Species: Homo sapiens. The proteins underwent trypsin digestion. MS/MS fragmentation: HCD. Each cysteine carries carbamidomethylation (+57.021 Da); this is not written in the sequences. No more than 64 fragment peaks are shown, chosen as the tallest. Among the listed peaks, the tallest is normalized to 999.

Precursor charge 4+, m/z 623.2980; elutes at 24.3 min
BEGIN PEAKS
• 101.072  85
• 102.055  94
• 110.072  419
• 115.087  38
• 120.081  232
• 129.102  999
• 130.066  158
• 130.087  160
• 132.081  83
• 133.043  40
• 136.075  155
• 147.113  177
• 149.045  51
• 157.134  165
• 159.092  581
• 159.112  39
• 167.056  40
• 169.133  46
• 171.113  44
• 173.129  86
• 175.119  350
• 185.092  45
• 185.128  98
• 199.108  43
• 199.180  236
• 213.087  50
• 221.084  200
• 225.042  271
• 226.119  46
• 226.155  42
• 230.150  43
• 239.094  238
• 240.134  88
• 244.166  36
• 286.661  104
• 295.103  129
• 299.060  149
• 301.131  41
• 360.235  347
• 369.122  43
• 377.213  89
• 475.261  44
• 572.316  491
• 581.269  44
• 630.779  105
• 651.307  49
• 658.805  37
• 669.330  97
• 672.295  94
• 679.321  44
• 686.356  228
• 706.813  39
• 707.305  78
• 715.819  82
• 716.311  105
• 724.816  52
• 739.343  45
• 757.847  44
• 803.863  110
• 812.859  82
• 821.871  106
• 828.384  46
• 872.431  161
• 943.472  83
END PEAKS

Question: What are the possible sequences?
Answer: TKM(ox)SQSHEDSLTSVAWNPDGKR [very strong]

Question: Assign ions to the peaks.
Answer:
immonium Q: 101.072
immonium E: 102.055
immonium H: 110.072
y4(3+): 159.092
y1: 175.119
b2: 230.150
y5(2+): 286.661
y3: 360.235
y4: 475.261
y5: 572.316
b11(2+): 630.779
y6-NH3: 669.330
b12-H2O(2+): 672.295
y6: 686.356
b13-H2O(2+): 715.819
b13-NH3(2+): 716.311
b13(2+): 724.816
y7: 872.431
y8: 943.472

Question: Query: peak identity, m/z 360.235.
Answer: m/z 360.235 represents y3, namely the last 3 residues (GKR), charge 1+.

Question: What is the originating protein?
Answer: WD repeat-containing protein 26 (WDR26, Q9H7D7), residues 439 to 460.

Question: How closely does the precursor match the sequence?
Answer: By calculation the m/z is 623.2974, which means an error of +1.0 ppm.